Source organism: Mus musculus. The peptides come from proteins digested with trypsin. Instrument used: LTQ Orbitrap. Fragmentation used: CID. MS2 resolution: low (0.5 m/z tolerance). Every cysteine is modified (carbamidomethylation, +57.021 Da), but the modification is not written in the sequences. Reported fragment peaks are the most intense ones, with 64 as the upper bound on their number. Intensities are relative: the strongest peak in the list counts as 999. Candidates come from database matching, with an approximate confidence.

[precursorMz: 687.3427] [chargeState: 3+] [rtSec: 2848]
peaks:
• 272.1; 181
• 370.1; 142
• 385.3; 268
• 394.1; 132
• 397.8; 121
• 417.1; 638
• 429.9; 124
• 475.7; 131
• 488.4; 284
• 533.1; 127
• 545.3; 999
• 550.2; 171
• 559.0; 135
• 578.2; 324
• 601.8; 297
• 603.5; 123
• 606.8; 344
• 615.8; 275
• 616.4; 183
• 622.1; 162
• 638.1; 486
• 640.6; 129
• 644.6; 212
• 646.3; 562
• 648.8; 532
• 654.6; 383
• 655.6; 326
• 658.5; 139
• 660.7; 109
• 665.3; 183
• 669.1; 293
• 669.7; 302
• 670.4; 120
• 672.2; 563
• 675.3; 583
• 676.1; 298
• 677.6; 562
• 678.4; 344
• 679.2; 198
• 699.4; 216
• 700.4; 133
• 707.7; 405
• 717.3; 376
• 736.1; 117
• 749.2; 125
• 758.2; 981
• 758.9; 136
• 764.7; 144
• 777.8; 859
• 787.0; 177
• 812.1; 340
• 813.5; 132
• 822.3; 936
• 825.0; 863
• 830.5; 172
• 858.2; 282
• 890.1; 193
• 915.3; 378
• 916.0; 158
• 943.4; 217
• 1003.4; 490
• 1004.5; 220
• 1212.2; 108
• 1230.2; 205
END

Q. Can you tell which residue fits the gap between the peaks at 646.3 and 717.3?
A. Between the peaks lies a gap of 71.0, matching alanine (A), for which the residue mass is 71.0.

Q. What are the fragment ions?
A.
417.1	y(3) +NQR
545.3	y(5) +GA
646.3	y(6) +T
717.3	y(7) +A
943.4	y(9) +IL
601.8	y(12)++ +GDS
394.1	b(3) +VLT(ph)
915.3	b(9)
615.8	b(12)++ +DSI
672.2	b(13)++ +L
707.7	b(14)++ +A
758.2	b(15)++ +T
787.0	b(16)++ +G
822.3	b(17)++ +A
550.2	b(11)-H2O++
606.8	b(12)-H2O++
830.5	b(18)-H3PO4++ or y(8)
654.6	parent-H3PO4+++

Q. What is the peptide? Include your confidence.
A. VLT(ph)PPQAAGDSILATGANQR
Posterior probability: 98%

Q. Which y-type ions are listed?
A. y3, y5, y6, y7, y9 and y12.

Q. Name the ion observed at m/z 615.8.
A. At m/z 615.8 the ion is b(12)++, which denotes the first 12 residues (VLTPPQAAGDSI), charge 2+.

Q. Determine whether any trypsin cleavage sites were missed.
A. Missed cleavages: none.

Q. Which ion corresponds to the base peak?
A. m/z 545.3 represents y(5), namely the last 5 residues (GANQR), charge 1+.